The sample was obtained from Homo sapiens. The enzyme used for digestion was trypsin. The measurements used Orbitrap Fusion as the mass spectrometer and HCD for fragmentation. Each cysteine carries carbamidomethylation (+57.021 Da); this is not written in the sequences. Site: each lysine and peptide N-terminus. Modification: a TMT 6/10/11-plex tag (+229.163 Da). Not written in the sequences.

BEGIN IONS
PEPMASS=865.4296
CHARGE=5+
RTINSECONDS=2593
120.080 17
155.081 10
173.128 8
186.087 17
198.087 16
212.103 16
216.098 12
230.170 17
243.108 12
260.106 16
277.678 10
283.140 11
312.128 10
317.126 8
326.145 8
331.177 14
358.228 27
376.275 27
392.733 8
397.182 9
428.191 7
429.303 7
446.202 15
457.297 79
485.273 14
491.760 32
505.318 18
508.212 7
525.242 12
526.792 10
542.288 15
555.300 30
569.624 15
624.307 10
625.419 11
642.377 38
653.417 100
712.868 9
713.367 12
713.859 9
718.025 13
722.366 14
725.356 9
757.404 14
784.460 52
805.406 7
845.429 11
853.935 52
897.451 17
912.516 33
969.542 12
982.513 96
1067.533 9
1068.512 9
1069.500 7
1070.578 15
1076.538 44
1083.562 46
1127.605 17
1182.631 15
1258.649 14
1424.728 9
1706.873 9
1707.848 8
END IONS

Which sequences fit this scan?
QVPVMQGTGMQGASIQGGSQPGGFSPGQNQVTPQDHEK
Confidence: very strong, 99%

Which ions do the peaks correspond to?
120.080 immonium F | 155.081 internal-PG | 186.087 internal-QG | 198.087 internal-SQ-H2O | 212.103 internal-PGG | 216.098 internal-SQ | 230.170 cleaved tag | 243.108 internal-QN | 260.106 internal-MQ | 283.140 internal-QPG | 317.126 internal-MQG | 358.228 b(1) | 376.275 y(1) | 397.182 internal-PGQN | 428.191 internal-GQNQ | 429.303 a(2) | 446.202 internal-PGGFS | 457.297 b(2) | 491.760 y(6) 2+ | 505.318 y(2) | 525.242 internal-PGQNQ | 542.288 y(7) 2+ | 569.624 y(13) 3+ | 624.307 internal-PGQNQV | 625.419 a(4) | 642.377 y(3) | 653.417 b(4) | 712.868 y(10) 2+ | 713.367 y(10) 2+ iso1 | 718.025 y(18) 3+ | 757.404 y(4) | 784.460 b(5) | 805.406 y(12) 2+ | 845.429 y(13)-NH3 2+ | 853.935 y(13) 2+ | 897.451 y(14) 2+ | 912.516 b(6) | 969.542 b(7) | 982.513 y(6) | 1067.533 y(18)-H2O 2+ | 1070.578 b(8) | 1076.538 y(18) 2+ | 1083.562 y(7) | 1127.605 b(9) | 1182.631 y(8) | 1258.649 b(10) | 1424.728 y(10) | 1706.873 y(13)

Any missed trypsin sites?
The peptide contains none.

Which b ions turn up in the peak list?
b1, b2, b4, b5, b6, b7, b8, b9 and b10.